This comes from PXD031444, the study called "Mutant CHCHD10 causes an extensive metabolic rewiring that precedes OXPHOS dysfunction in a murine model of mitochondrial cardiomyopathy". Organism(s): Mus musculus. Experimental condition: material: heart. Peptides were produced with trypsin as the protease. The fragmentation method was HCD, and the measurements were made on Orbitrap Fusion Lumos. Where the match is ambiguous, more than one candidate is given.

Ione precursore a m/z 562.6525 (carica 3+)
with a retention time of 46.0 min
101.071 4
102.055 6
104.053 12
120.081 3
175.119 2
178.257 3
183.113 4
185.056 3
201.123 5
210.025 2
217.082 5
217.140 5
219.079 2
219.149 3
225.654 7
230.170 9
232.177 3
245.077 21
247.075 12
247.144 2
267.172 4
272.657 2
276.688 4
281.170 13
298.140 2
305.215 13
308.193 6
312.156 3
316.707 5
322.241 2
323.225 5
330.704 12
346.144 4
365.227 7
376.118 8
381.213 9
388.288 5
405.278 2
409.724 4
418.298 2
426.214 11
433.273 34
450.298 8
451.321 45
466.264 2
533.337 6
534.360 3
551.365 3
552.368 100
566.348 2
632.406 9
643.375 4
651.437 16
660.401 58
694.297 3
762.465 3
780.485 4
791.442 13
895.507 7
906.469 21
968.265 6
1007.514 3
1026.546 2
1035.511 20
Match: [TMTpro]-QQVMDEVTK[TMTpro], 99%
Calculated mass: 1684.9315 Da | Mass error: +2.5 ppm | Share of listed intensity explained: 74% | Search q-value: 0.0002 | Taxon: Mus musculus
Interpreted peaks: 451.321 [y1], 552.368 [y2], 276.688 [y2 2+], 651.437 [y3], 780.485 [y4], 895.507 [y5], 1026.546 [y6], 433.273 [b1], 660.401 [b3], 791.442 [b4], 906.469 [b5], 1035.511 [b6], 534.360 [y2-H2O], 762.465 [y4-H2O], 643.375 [b3-NH3], 405.278 [a1], 533.337 [a2], 632.406 [a3], 1007.514 [a6], 183.113 [internal VT-H2O], 201.123 [internal VT], 217.082 [internal DE-CO], 219.079 [internal MD-CO], 245.077 [internal DE], 247.075 [internal MD], 346.144 [internal VMD], 376.118 [internal MDE], 101.071 [Imm-Q], 102.055 [Imm-E], 104.053 [Imm-M], 305.215 [tag ion]